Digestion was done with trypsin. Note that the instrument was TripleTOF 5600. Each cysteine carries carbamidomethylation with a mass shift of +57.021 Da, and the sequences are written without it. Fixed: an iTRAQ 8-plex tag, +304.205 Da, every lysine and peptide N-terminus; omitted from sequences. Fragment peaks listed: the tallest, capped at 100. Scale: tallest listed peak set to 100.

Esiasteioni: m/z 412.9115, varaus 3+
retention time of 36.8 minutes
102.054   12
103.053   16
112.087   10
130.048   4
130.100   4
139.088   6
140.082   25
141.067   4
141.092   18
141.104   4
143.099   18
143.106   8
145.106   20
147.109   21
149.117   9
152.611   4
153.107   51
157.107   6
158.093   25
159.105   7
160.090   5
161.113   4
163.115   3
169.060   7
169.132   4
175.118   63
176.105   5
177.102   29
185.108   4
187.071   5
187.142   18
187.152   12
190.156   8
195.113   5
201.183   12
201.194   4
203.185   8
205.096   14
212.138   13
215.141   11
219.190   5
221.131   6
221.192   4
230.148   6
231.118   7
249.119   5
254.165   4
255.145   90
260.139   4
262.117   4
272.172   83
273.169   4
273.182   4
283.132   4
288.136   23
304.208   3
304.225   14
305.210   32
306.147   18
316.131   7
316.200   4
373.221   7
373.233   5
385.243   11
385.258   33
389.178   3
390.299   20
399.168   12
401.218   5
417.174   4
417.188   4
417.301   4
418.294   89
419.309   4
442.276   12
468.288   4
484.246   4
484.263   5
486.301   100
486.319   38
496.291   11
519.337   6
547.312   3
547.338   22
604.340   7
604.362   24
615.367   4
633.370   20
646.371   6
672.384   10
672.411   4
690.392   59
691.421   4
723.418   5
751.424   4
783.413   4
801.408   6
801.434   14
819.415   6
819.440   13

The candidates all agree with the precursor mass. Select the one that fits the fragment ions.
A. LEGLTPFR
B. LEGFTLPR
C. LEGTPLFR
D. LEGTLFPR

The answer is B. Totals of matched b and y ions: 7 for A, 11 for B, 7 for C and 8 for D.

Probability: 99%
Annotation:
y4 486.301
y2-NH3 255.145
b1 418.294
y2 272.172
y1 175.118
y6 690.392
y3 385.258
whole tag 305.210
internal GF-CO 177.102
y1-NH3 158.093
b3 604.362
internal GFT-H2O 288.136
b2 547.338
y5 633.370
a1 390.299
internal TL-CO 187.142
internal GFT 306.147
internal GF 205.096
y7-H2O 801.434
y7 819.440
immonium E 102.054
internal TL 215.141
y6-H2O 672.384
immonium R-NH3 112.087
internal EG-H2O 169.060
a2 519.337
y1-H2O 157.107
y7-H2O^2+ 401.218
internal EG 187.071
y5-H2O 615.367
b4 751.424
y4-H2O 468.288